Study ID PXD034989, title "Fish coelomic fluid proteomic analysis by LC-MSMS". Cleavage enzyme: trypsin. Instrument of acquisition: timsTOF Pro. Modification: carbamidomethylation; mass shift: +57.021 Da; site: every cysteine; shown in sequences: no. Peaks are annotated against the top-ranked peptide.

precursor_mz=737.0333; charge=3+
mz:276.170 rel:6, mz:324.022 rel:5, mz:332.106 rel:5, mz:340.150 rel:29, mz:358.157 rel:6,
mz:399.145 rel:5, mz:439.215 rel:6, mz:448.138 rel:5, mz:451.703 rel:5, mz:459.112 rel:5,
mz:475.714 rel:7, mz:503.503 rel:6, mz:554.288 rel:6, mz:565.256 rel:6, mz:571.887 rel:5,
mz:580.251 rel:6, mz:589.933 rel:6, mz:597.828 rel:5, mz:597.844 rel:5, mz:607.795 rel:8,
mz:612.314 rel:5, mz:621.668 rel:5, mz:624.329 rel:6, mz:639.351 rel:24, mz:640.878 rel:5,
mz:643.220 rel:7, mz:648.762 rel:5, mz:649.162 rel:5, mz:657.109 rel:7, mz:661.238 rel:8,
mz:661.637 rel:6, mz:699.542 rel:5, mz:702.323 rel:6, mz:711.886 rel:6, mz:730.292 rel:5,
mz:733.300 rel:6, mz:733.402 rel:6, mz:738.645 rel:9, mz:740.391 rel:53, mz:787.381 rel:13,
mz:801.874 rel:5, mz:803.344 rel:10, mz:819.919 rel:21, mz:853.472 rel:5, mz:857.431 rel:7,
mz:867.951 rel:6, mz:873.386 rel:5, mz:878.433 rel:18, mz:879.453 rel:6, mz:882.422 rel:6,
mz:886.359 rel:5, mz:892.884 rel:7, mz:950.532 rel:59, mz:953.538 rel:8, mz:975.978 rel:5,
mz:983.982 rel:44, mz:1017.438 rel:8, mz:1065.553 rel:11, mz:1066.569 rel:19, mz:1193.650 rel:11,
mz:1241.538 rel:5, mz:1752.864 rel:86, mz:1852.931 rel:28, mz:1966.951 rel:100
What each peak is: 276.170 -> y2 +TR; 639.351 -> y5 +YSI; 740.391 -> y6 +T; 853.472 -> y7 +L; 950.532 -> y8 +P; 1065.553 -> y9 +D; 1193.650 -> y10 +K; 1752.864 -> y15; 1966.951 -> y17 +DV; 983.982 -> y17^2; 358.157 -> b3 +EID; 340.150 -> b3-H2O; 439.215 -> b4-H2O; 1241.538 -> b11-H2O; 332.106 -> int DSE
Possible peptides:
* EIDVDSEDLKDPLTYSITR	0.99
PTMs: none; Chemical formula: C95H153N23O37; Precursor error: -0.8 ppm; Explained intensity: 55%; Cleavages seen: 10 of 18